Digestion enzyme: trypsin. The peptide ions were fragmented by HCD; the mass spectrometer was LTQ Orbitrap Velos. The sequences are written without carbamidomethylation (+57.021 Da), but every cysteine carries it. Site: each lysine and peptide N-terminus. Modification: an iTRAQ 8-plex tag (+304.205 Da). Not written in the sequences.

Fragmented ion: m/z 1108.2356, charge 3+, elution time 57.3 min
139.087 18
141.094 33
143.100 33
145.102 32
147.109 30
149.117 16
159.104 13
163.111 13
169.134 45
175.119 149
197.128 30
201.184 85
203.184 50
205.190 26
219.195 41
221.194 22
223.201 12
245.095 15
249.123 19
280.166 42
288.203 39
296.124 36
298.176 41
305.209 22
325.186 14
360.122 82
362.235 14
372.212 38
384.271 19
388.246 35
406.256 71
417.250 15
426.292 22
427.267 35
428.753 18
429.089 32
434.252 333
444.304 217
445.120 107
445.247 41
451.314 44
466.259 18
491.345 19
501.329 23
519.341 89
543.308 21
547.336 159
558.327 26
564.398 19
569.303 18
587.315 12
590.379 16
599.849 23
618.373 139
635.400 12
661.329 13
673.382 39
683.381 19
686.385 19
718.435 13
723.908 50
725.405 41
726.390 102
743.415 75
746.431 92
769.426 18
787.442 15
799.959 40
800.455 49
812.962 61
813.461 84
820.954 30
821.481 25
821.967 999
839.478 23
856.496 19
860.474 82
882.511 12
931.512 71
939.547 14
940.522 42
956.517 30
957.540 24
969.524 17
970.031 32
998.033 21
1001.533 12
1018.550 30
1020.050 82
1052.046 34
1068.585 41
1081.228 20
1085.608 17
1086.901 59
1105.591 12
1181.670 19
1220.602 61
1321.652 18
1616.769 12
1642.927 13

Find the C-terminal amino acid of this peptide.
That is arginine (R).

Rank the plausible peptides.
ELAQNASSDTPM(+15.99)DPVTFIQTLPSDLRR
Chance of being right: 99%

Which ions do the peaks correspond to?
169.134 is int. PV-CO | 175.119 is y1 | 197.128 is int. PV | 245.095 is int. PM(+15.99) | 249.123 is int. TF | 280.166 is y4²⁺ | 298.176 is int. PVT | 305.209 is tag ion | 360.122 is int. PM(+15.99)D | 372.212 is y6²⁺ | 406.256 is a1 | 426.292 is y3-H2O | 428.753 is y7²⁺ | 434.252 is b1 | 444.304 is y3 | 445.247 is int. PVTF | 519.341 is a2 | 543.308 is y9²⁺ | 547.336 is b2 | 558.327 is int. PVTFI | 569.303 is int. PSDLR | 590.379 is a3 | 599.849 is y10²⁺ | 618.373 is b3 | 673.382 is y11²⁺ | 686.385 is int. PVTFIQ | 718.435 is a4 | 723.908 is y12²⁺ | 725.405 is y6-H2O | 726.390 is y6-NH3 | 743.415 is y6 | 746.431 is b4 | 812.962 is y14-H2O²⁺ | 813.461 is y14-NH3²⁺ | 821.967 is y14²⁺ | 839.478 is y7-NH3 | 856.496 is y7 | 860.474 is b5 | 931.512 is b6 | 939.547 is y8-H2O | 940.522 is y8-NH3 | 957.540 is y8 | 969.524 is y17-CH4SO²⁺ | 970.031 is y17-CH4SO²⁺ M+1 | 1001.533 is y17²⁺ | 1018.550 is b7 | 1020.050 is y18-CH4SO²⁺ | 1052.046 is y18²⁺ | 1068.585 is y9-NH3 | 1085.608 is y9 | 1086.901 is precursor-CH4SO³⁺ | 1105.591 is b8 | 1181.670 is y10-NH3 | 1220.602 is b9 | 1321.652 is b10 | 1616.769 is b13-CH4SO | 1642.927 is y14

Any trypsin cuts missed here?
The enzyme failed to cut after R26, giving a count of 1.

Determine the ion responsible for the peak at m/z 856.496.
The peak at m/z 856.496 comes from y7, that is, the last 7 residues (LPSDLRR), charge 1+.

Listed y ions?
y1, y3, y4, y6, y7, y8, y9, y10, y11, y12, y14, y17 and y18.